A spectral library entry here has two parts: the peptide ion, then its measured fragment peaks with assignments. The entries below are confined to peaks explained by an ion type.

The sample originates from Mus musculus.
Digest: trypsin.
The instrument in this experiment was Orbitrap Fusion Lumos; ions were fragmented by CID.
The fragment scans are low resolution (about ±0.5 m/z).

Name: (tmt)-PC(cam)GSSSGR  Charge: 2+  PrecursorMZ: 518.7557
(175.1 9) y1
(509.9 100) parent-H2O^2
(550.2 11) y6
(631.3 25) b4
(700.4 11) b5-H2O
(710.4 10) y7
(718.4 21) b5
(805.4 29) b6
(862.4 36) b7
ID confidence: confident

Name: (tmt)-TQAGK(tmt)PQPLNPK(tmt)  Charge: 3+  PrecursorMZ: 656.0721
(473.3 86) y2
(530.2 45) b3
(585.4 61) b7^2
(587.4 36) y3 or b4
(634.2 100) b8^2
(747.6 60) b10^2
(797.5 47) y5
ID confidence: confident

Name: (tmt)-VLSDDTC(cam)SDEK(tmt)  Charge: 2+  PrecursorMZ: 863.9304
(301.2 12) a1
(329.2 20) b1
(376.2 17) y1
(442.4 18) b2
(487.3 8) y2-H2O
(505.3 71) y2
(644.4 56) b4
(707.4 11) y4
(759.4 76) b5
(760.5 9) b5 iso1
(855.0 20) parent-H2O^2
(968.5 72) y6
(969.5 11) y6 iso1
(1083.5 55) y7
(1084.4 10) y7 iso1
(1198.5 17) y8
(1204.5 8) b9-H2O
(1222.6 100) b9
(1223.6 16) b9 iso1
(1285.5 47) y9
(1351.6 22) b10
(1398.6 55) y10
(1399.6 11) y10 iso1
ID confidence: confident

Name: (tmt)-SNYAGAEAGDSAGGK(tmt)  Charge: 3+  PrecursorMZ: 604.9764
(376.3 8) y1
(433.3 21) y2
(434.3 4) y2 iso1
(461.8 7) b7^2
(490.3 73) y3
(491.3 11) y3 iso1
(497.4 13) b8^2
(525.9 7) b9^2
(561.3 10) y4
(562.3 2) y4 iso1
(583.3 12) b10^2
(617.8 10) b11-H2O^2
(626.9 21) b11^2
(648.4 4) y5
(653.5 100) b12-H2O^2
(662.5 22) b12^2
(665.3 3) b4
(691.0 36) b13^2
(719.5 9) b14^2
(793.4 7) b6
(794.4 2) b6 iso1
(820.4 2) y7
(922.5 5) b7
(923.4 2) b7 iso1
(993.5 4) b8
ID confidence: confident

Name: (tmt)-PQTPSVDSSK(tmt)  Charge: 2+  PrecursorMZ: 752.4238
(376.3 10) y1
(427.3 8) a2
(455.3 28) b2
(463.4 5) y2
(528.3 21) a3
(538.4 5) b3-H2O
(550.3 100) y3
(551.3 6) y3 iso1
(556.4 47) b3
(665.4 13) y4
(743.4 19) parent-H2O^2
(839.4 8) b6
(851.4 5) y6
(948.5 96) y7
(949.5 16) y7 iso1
(954.5 93) b7
(955.5 13) b7 iso1
(1041.5 5) b8
(1049.6 19) y8
(1128.6 7) b9
ID confidence: confident